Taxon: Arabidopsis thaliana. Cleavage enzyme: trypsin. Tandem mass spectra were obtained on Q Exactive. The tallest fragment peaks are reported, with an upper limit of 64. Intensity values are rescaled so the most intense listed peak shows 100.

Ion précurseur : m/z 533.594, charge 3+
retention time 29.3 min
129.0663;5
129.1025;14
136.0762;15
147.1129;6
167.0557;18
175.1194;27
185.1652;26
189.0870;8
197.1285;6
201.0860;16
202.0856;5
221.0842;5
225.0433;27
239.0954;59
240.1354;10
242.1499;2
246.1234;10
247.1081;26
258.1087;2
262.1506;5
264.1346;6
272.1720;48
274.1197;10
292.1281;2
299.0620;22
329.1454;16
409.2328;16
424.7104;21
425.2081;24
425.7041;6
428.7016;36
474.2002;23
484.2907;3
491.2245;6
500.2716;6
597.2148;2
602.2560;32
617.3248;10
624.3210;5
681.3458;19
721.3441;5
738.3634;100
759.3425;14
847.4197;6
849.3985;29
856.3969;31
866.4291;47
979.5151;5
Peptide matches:
1. QYAEQIQGGSQHPR	firm, 99%
Modified residues: none
Monoisotopic mass: 1597.7597 Da
Matched intensity: 56%
Cleavages seen: 9 of 13
Precursor neutral mass: 1597.760 Da
Ion assignments: 136.08 Y immonium, 175.12 y1, 201.09 AE internal, 242.15 QI internal, 258.11 EQ internal, 264.13 a2, 272.17 y2, 274.12 b2-18, 292.13 b2, 329.15 AEQ internal, 409.23 y3, 424.71 y8-18^2, 425.21 y8-17^2, 474.20 b4-18, 602.26 b5-18, 624.32 y5, 681.35 y6, 721.34 y7-17, 738.36 y7, 849.40 y8-17, 866.43 y8, 979.52 y9